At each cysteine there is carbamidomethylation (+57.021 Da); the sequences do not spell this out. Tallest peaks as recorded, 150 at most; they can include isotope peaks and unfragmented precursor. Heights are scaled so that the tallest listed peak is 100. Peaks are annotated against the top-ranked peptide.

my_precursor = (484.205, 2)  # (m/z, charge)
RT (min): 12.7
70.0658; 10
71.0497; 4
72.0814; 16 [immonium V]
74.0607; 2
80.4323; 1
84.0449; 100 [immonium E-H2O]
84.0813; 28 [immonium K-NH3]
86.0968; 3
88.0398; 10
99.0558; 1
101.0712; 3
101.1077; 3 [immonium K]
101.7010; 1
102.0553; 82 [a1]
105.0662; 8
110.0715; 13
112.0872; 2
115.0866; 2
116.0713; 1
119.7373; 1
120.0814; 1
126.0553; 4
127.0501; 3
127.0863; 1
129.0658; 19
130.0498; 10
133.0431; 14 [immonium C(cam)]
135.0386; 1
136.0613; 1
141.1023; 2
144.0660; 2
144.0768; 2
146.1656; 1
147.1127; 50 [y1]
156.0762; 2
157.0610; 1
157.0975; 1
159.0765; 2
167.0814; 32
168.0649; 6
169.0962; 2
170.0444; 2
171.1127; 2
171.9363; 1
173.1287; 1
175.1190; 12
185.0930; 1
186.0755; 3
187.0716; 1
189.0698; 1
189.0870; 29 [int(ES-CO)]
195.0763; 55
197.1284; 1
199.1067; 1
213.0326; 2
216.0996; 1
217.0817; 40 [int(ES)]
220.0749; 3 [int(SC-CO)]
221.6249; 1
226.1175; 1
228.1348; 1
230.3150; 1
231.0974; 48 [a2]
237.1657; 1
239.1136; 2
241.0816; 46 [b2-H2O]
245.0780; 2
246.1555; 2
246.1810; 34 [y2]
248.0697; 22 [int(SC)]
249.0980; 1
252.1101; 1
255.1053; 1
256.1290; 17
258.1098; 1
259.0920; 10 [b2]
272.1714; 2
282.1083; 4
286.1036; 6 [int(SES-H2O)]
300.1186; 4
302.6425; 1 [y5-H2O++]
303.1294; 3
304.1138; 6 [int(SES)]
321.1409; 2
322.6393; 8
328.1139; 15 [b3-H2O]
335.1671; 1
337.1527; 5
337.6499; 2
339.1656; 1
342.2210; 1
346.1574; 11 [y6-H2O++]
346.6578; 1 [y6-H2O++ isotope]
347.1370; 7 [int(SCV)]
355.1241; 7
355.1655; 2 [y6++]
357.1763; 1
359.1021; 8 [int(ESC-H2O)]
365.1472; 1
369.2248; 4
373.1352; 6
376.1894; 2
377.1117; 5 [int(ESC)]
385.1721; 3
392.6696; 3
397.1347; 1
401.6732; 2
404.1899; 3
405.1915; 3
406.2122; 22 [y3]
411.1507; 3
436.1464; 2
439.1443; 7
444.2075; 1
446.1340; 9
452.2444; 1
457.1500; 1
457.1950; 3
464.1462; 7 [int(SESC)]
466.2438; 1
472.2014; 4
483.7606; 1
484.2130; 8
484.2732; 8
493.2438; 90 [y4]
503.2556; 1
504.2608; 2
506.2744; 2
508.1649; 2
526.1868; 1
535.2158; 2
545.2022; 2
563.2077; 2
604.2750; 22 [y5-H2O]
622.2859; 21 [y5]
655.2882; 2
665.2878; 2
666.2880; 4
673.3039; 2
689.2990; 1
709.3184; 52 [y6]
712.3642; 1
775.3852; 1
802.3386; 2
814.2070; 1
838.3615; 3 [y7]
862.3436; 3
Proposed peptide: EESESCVK (99%)
PTMs: only the fixed ones
Molecular formula: C37H62N10O18S
Backbone bonds with an ion: 7 of 7
Source protein: Complement C3 (C3, A0A8C0NYP3)
Organism: Canis lupus
Precursor neutral mass: 966.395 Da

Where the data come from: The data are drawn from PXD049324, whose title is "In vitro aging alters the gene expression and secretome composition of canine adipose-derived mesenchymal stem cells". Biological source: Canis lupus familiaris. Sample conditions: strain: adipose-derived mesenchymal stem cells; material: secretome (conditioned culture medium); health: healthy donor; medium: serum-free DMEM low glucose, 48 h; extract: TCA/deoxycholate protein precipitation, trypsin digest. Enzymatic digestion was performed using trypsin. Analysis was carried out on Q Exactive Plus.